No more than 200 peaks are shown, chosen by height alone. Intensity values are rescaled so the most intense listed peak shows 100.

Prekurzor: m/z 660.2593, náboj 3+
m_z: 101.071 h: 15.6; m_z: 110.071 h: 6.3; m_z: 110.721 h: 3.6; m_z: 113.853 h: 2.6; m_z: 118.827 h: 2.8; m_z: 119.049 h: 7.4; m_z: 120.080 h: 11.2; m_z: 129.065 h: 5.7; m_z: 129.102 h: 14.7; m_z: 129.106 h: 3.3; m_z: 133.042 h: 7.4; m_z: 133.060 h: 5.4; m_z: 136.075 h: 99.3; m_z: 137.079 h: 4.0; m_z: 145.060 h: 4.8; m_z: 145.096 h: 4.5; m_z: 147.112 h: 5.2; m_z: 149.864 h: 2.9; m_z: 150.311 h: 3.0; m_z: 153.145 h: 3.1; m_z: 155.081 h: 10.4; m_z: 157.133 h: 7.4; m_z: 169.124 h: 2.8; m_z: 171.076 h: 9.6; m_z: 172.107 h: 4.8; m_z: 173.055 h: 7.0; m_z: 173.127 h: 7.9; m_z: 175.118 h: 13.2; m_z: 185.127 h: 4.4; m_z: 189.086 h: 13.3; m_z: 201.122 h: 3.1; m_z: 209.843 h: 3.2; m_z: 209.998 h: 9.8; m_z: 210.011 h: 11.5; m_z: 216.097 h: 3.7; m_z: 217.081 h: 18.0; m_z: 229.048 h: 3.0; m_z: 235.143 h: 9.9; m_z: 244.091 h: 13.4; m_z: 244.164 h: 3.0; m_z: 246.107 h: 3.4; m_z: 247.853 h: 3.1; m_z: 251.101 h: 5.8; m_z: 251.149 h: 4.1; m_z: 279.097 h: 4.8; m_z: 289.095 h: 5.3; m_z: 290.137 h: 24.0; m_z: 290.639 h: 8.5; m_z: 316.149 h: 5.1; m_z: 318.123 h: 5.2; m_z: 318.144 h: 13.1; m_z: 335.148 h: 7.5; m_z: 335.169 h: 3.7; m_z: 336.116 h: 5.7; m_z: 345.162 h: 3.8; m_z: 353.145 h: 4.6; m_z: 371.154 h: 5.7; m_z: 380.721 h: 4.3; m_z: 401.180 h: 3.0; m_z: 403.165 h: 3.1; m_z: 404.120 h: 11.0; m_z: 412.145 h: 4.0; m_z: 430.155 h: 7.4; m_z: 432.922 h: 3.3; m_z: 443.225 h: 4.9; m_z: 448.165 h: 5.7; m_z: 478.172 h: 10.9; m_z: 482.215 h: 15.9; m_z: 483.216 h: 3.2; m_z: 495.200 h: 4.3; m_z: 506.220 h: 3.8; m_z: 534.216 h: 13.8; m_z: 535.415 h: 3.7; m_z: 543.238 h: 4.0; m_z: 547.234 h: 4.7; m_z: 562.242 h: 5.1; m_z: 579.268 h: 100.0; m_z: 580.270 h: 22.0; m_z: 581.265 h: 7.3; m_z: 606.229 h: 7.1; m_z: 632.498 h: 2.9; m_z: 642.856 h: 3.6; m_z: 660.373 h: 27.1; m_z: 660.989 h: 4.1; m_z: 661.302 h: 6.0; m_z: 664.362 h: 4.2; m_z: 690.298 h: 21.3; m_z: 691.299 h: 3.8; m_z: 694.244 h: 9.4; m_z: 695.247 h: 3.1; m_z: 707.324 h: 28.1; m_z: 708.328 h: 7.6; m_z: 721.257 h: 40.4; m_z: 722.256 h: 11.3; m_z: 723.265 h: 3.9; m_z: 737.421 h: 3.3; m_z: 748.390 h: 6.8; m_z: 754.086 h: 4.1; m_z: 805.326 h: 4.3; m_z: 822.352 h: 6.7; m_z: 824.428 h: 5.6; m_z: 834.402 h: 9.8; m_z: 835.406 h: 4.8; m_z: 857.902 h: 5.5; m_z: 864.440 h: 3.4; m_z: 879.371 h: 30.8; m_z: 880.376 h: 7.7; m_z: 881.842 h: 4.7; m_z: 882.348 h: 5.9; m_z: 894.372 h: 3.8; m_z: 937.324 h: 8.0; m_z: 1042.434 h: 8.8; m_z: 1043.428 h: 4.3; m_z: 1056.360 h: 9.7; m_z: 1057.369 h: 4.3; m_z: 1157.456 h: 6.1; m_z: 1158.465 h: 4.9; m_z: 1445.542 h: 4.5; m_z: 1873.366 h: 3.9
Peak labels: 101.071 -> immonium Q, 120.080 -> immonium F, 133.042 -> immonium C(cam), 136.075 -> immonium Y, 137.079 -> immonium Y 13C, 145.060 -> int GD-CO, 155.081 -> int PG, 173.055 -> int GD, 175.118 -> y1, 189.086 -> a2, 216.097 -> int QD-CO, 217.081 -> b2, 244.091 -> int QD, 251.101 -> int DY-CO, 279.097 -> int DY, 289.095 -> int C(cam)Q, 290.137 -> y4 2+, 290.639 -> y4 2+ 13C, 318.123 -> y2-NH3, 318.144 -> int PGY, 335.148 -> y2, 336.116 -> int DYG, 353.145 -> b4-H2O, 371.154 -> b4, 403.165 -> y6-NH3 2+, 404.120 -> int C(cam)QD, 478.172 -> int PGYC(cam), 482.215 -> y3, 483.216 -> y3 13C, 506.220 -> a5, 534.216 -> b5, 562.242 -> y4-NH3, 579.268 -> y4, 580.270 -> y4 13C, 606.229 -> int PGYC(cam)Q, 690.298 -> y5-NH3, 691.299 -> y5-NH3 13C, 694.244 -> b6, 695.247 -> b6 13C, 707.324 -> y5, 708.328 -> y5 13C, 721.257 -> int PGYC(cam)QD, 722.256 -> int PGYC(cam)QD 13C, 723.265 -> int PGYC(cam)QD 13C2, 805.326 -> y6-NH3, 822.352 -> y6, 879.371 -> y7, 880.376 -> y7 13C, 881.842 -> y14 2+, 882.348 -> y14 2+ 13C, 937.324 -> b8, 1042.434 -> y8, 1043.428 -> y8 13C, 1157.456 -> y9, 1158.465 -> y9 13C, 1445.542 -> y11
Call: TDPGYC(cam)QDYGDQPFC(cam)R, confident
Mods: carbamidomethylation on C6 and carbamidomethylation on C15
Molecular formula: C83H115N23O30S2
Precursor mass error: -3.1 ppm
Share of listed intensity explained: 68%
Backbone bonds with an ion: 13 of 15
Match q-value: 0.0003
Neutral mass: 1977.756 Da
Residues whose order the peaks leave open: T1-D2, P3-G4

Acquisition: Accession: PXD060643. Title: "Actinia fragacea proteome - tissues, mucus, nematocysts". The analysed material came from Actinia fragacea. Recorded for this sample: extract: SDT buffer protein extract, trypsin digest. Digestion: trypsin. The data come from Q Exactive HF.